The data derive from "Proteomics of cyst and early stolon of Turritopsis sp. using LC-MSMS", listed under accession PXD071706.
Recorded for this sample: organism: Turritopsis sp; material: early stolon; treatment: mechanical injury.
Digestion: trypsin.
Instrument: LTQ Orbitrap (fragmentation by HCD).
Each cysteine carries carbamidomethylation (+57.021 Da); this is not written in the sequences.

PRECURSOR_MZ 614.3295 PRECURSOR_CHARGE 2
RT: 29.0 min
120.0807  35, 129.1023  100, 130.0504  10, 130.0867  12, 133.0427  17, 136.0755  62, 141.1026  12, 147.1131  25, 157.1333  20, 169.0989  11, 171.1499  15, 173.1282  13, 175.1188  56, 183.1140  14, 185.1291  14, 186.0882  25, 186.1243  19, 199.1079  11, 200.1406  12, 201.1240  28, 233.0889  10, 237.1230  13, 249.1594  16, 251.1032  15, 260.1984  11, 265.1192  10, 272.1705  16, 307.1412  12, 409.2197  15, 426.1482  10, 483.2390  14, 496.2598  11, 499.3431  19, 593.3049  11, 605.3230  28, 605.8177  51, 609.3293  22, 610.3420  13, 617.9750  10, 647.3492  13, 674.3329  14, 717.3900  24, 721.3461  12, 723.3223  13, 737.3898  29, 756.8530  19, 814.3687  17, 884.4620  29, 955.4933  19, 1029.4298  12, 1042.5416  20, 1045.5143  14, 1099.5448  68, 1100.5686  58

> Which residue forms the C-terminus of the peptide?
R (arginine).

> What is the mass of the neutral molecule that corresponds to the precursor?
1226.644 Da, from (m/z − 1.00728) × 2.

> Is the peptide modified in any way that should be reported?
Modifications to report: none.

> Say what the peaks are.
120.0807  F immonium
169.0989  b2-NH3
175.1188  y1
186.1243  b2
409.2197  y3
605.3230  precursor-H2O++
605.8177  precursor-NH3++
609.3293  y5
737.3898  y6
884.4620  y7
955.4933  y8
1042.5416  y9
1099.5448  y10

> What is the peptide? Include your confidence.
KGSAFQTVSFR (99%)